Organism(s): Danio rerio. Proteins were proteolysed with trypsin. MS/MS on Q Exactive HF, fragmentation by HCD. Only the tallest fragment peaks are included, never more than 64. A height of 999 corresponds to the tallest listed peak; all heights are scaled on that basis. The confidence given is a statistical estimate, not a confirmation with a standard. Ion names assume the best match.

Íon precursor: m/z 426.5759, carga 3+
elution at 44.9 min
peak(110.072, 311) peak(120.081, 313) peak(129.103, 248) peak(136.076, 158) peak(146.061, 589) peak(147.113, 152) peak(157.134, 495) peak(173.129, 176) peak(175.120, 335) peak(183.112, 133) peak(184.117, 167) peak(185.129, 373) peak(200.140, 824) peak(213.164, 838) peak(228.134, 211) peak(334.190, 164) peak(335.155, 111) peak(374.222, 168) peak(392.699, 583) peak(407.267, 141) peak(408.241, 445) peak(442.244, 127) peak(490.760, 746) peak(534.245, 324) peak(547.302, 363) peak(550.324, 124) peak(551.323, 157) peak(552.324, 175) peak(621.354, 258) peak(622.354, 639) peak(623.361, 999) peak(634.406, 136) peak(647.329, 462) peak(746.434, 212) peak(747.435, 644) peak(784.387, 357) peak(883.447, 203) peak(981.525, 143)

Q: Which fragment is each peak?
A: 110.07 Imm-H, 157.13 a2+, 175.12 y1+, 185.13 b2+, 334.19 internal PVH, 335.16 y2+, 392.70 y6++, 490.76 y8++, 534.25 y4+, 547.30 y9++, 647.33 y5+, 784.39 y6+, 883.45 y7+

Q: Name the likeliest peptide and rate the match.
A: LALPVHIQAC[Carbamidomethyl]R
Certainty: 0.99
Alternatives: -